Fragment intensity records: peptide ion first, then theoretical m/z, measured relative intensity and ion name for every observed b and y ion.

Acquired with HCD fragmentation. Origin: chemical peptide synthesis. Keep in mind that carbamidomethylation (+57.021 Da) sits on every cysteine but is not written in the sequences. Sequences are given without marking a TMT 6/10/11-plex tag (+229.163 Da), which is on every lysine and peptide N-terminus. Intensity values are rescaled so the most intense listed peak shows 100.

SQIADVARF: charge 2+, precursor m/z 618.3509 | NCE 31
166.086/5.0 (y1),317.202/6.0 (b1),322.187/2.0 (y2),393.224/3.0 (y3),445.261/10.0 (b2),492.293/66.0 (y4),535.811/38.0 (b8^2),558.345/12.0 (b3),607.320/4.0 (y5),629.382/10.0 (b4),
678.357/7.0 (y6),744.409/100.0 (b5),791.441/7.0 (y7),843.477/14.0 (b6),914.514/13.0 (b7),919.500/8.0 (y8)

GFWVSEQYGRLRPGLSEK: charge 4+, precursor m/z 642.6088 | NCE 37
287.192/12.0 (b1),296.679/28.0 (y3^2),376.276/44.0 (y1),430.258/12.0 (y6^2),434.260/40.0 (b2),502.298/8.0 (y11^3),505.318/20.0 (y2),508.309/8.0 (y7^2),544.984/76.0 (y12^3),564.851/20.0 (y8^2),
570.309/16.0 (b12^3),592.350/68.0 (y3),617.009/4.0 (y14^3),620.339/100.0 (b3),621.667/4.0 (b14^3),650.032/12.0 (y15^3),671.412/4.0 (y10^2),705.434/8.0 (y4),712.058/12.0 (y16^3),719.408/48.0 (b4),
731.387/8.0 (b17^3),752.943/4.0 (y11^2),761.081/12.0 (y17^3),762.456/12.0 (y5),776.909/4.0 (b11^2),806.440/28.0 (b5),816.973/4.0 (y12^2),854.960/4.0 (b12^2),859.509/40.0 (y6),925.010/12.0 (y14^2),
935.482/32.0 (b6),974.544/4.0 (y15^2),1063.541/16.0 (b7)

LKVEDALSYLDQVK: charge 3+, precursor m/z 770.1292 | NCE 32
302.205/2.0 (y3^2),343.254/3.0 (b1),350.760/5.0 (b2^2),359.718/1.0 (y4^2),376.276/60.0 (y1),400.294/6.0 (b3^2),416.260/2.0 (y5^2),464.815/16.0 (b4^2),475.344/35.0 (y2),497.792/2.0 (y6^2),
522.329/100.0 (b5^2),557.847/49.0 (b6^2),603.403/52.0 (y3),614.389/75.0 (b7^2),657.905/90.0 (b8^2),700.512/2.0 (b2),718.430/82.0 (y4),739.437/63.0 (b9^2),795.979/47.0 (b10^2),799.581/2.0 (b3),
831.514/42.0 (y5),853.492/77.0 (b11^2),917.522/32.0 (b12^2),928.623/2.0 (b4),967.056/16.0 (b13^2),983.567/5.0 (y13^2),994.577/21.0 (y6),1043.650/7.0 (b5),1081.609/30.0 (y7),1114.687/7.0 (b6),
1194.693/5.0 (y8),1227.771/8.0 (b7),1265.730/17.0 (y9),1314.803/6.0 (b8),1380.757/3.0 (y10),1477.867/3.0 (b9),1509.800/1.0 (y11),1590.951/1.0 (b10),1705.978/2.0 (b11)

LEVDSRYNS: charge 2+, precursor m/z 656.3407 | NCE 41
220.093/6.0 (y2),343.254/23.0 (b1),465.266/6.0 (b6^2),472.297/56.0 (b2),539.257/27.0 (y4),571.365/24.0 (b3),626.289/100.0 (y5),686.392/87.0 (b4),741.316/5.0 (y6),773.424/19.0 (b5),
840.385/9.0 (y7),969.427/8.0 (y8)

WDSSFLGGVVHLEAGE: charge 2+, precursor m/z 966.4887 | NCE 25
276.119/4.0 (y3),416.250/2.0 (b1),518.246/4.0 (y5),531.276/14.0 (b2),655.305/30.0 (y6),707.869/60.0 (b11^2),754.373/13.0 (y7),764.411/65.0 (b12^2),828.933/100.0 (b13^2),852.409/4.0 (b5),
864.451/87.0 (b14^2),892.962/42.0 (b15^2),910.463/3.0 (y9),965.493/8.0 (b6),1022.514/3.0 (b7),1079.536/3.0 (b8),1080.568/3.0 (y11),1178.604/11.0 (b9),1277.673/23.0 (b10),1414.732/4.0 (b11)